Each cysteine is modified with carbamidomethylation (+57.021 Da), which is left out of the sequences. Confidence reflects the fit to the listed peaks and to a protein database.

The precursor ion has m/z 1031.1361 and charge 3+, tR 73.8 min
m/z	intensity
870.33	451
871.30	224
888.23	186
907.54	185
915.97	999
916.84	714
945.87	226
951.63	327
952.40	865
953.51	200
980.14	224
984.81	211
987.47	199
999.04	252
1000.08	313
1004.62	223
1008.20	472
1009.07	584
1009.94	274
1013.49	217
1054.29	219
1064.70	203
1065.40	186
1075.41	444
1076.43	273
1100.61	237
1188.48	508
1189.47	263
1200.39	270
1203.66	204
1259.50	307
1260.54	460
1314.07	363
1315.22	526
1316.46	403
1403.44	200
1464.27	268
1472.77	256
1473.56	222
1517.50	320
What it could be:
- M[Oxidation]KEEEVEALLAGQEDSNGCIN[Deamidated]YEAFVK as its M+1 isotope (35%)
- M[Oxidation]KEEEVEALLAGQ[Deamidated]EDSNGCINYEAFVK as its M+1 isotope (30%)
- M[Oxidation]KEEEVEALLAGQEDSN[Deamidated]GCIN[Deamidated]YEAFVK (15%)
Neutral mass: 3090.386 Da (M+1 peak)
Assigned peaks for the leading candidate: {"871.30": "y7", "1517.50": "y13", "952.40": "y17^2", "1008.20": "y18^2", "1065.40": "y19^2", "1100.61": "y20^2", "1075.41": "b9", "1188.48": "b10", "1259.50": "b11", "945.87": "b17^2", "1054.29": "b19^2", "1314.07": "b23^2", "1472.77": "b26^2", "888.23": "b16^2 or y15^2", "1076.43": "b9 13C", "1189.47": "b10 13C"}

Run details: Protease used: trypsin. Peptide fragmentation: CID. Low-resolution MS/MS; allow 0.5 m/z on fragment masses.